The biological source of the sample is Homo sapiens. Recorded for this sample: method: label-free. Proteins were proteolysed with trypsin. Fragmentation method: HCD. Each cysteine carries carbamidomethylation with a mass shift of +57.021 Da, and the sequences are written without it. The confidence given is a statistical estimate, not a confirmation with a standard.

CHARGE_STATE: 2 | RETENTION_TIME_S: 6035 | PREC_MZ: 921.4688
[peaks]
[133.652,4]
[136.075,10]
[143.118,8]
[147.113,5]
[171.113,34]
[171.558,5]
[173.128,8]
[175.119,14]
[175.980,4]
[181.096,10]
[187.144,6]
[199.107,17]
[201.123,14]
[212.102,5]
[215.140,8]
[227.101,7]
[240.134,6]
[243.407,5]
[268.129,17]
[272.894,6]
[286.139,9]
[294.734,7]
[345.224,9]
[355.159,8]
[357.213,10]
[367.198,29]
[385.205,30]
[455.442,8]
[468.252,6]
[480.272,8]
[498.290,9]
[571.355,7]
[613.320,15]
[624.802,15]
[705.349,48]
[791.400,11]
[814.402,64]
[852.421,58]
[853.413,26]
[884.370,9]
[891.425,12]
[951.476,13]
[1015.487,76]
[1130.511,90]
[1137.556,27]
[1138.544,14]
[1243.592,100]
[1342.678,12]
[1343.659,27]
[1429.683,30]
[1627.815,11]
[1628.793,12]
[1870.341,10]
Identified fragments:
175.119  y1 +R
705.349  y7
852.421  y8 +F
1015.487  y9 +Y
1130.511  y10 +D
1243.592  y11 +L
1342.678  y12 +V
1429.683  y13 +S
1627.815  y15 +PT
814.402  y15++
215.140  b2 +LT
187.144  a2
171.113  internal TP-CO
181.096  internal TP-H2O
199.107  internal TP
268.129  internal PTS-H2O
286.139  internal PTS
385.205  internal PTSV
498.290  internal PTSVL
613.320  internal PTSVLD
136.075  imm Y
Suggested sequence: LTPTSVLDYFGTGSVQ[Deamidated]R (confidence 99%)
Monoisotopic mass: 1840.9207 Da; Protein match: Replication factor C subunit 1 (RFC1, P35251); Position in protein: 160-176; Taxon: Homo sapiens